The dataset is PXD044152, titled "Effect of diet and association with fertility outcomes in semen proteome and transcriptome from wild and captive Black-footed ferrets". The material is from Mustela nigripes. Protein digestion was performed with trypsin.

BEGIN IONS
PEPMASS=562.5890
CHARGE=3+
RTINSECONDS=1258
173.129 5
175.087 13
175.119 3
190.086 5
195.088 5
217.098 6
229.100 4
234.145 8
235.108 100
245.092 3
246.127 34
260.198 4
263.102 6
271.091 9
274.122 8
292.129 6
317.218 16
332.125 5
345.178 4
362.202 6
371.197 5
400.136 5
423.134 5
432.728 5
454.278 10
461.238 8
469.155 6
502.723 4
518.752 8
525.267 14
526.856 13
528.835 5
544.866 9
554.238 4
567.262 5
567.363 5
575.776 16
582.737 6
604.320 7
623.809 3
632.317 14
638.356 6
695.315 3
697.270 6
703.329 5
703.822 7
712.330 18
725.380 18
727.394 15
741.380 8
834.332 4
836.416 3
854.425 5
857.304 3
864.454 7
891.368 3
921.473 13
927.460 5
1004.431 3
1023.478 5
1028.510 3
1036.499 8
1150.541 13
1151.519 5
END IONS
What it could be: {"DFC(cam)LNDGHC(cam)LHGLK": "confident"}
Modified residues: carbamidomethylation on C3 and carbamidomethylation on C9 | Elemental formula: C71H108N22O22S2 | Bonds covered: 11 of 13 | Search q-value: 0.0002
Explained peaks:
- GH internal, 195.088
- a2, 235.108
- b2-H2O, 245.092
- C(cam)L-CO internal, 246.127
- y2, 260.198
- b2, 263.102
- C(cam)L internal, 274.122
- y3, 317.218
- b3, 423.134
- y7++, 432.728
- y4, 454.278
- y8++, 461.238
- y9++, 518.752
- y10-NH3++, 567.262
- y5, 567.363
- y10++, 575.776
- y11-NH3++, 623.809
- y11++, 632.317
- y12-H2O++, 703.329
- y12-NH3++, 703.822
- y12++, 712.330
- y6, 727.394
- y7, 864.454
- y8, 921.473
- y9, 1036.499
- y10, 1150.541